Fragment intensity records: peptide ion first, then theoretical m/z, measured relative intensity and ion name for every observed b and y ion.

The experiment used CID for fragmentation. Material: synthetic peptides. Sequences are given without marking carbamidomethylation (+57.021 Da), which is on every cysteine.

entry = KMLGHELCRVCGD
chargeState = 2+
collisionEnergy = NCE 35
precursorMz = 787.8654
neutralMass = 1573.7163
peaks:
260.143 | 0.05 (b2+) / 351.097 | 0.13 (y3+) / 373.227 | 0.08 (b3+) / 430.248 | 0.11 (b4+) / 440.194 | 0.02 (y7++) / 450.165 | 0.04 (y4+)
485.236 | 0.01 (b8++) / 504.716 | 0.01 (y8++) / 563.286 | 0.21 (b9++) / 567.307 | 0.23 (b5+) / 573.245 | 0.36 (y9++) / 601.756 | 0.15 (y10++)
606.266 | 0.27 (y5+) / 612.821 | 0.36 (b10++) / 658.298 | 0.64 (y11++) / 692.836 | 0.65 (b11++) / 696.350 | 0.30 (b6+) / 721.347 | 0.61 (b12++)
723.818 | 0.91 (y12++) / 766.297 | 0.55 (y6+) / 809.434 | 0.15 (b7+) / 879.381 | 0.98 (y7+) / 969.464 | 0.15 (b8+) / 1008.424 | 1.00 (y8+)
1125.566 | 0.10 (b9+) / 1145.483 | 0.48 (y9+) / 1202.504 | 0.82 (y10+) / 1224.634 | 0.17 (b10+) / 1315.588 | 0.39 (y11+) / 1446.629 | 0.13 (y12+)

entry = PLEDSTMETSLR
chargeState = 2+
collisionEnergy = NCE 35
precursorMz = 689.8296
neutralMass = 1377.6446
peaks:
211.144 | 0.09 (b2+) / 288.203 | 0.03 (y2+) / 340.187 | 0.12 (b3+) / 375.235 | 0.11 (y3+) / 419.210 | 0.01 (y7++) / 455.214 | 0.32 (b4+)
462.726 | 0.01 (y8++) / 476.283 | 0.25 (y4+) / 520.240 | 0.03 (y9++) / 542.246 | 0.10 (b5+) / 584.761 | 0.02 (y10++) / 605.325 | 0.24 (y5+)
641.303 | 0.07 (y11++) / 643.293 | 0.08 (b6+) / 736.366 | 0.37 (y6+) / 774.334 | 0.05 (b7+) / 837.413 | 0.39 (y7+) / 903.376 | 0.11 (b8+)
924.445 | 0.51 (y8+) / 1004.424 | 0.07 (b9+) / 1039.472 | 0.50 (y9+) / 1168.515 | 1.00 (y10+) / 1204.540 | 0.03 (b11+) / 1281.599 | 0.11 (y11+)

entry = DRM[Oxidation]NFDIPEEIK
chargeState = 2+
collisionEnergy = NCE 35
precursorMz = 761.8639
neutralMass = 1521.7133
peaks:
260.197 | 0.13 (y2+) / 272.135 | 0.02 (b2+) / 389.239 | 0.05 (y3+) / 518.282 | 0.02 (y4+) / 533.214 | 0.01 (b4+) / 567.748 | 0.01 (b9++)
615.335 | 0.71 (y5+) / 632.269 | 0.07 (b10++) / 680.282 | 0.10 (b5+) / 688.811 | 0.04 (b11++) / 704.350 | 0.88 (y11++) / 728.419 | 1.00 (y6+)
795.309 | 0.95 (b6+) / 843.446 | 0.06 (y7+) / 908.393 | 0.85 (b7+) / 990.514 | 0.02 (y8+) / 1005.446 | 0.01 (b8+) / 1104.557 | 0.02 (y9+)
1134.488 | 0.12 (b9+) / 1251.593 | 0.03 (y10+) / 1263.531 | 0.37 (b10+) / 1376.615 | 0.14 (b11+)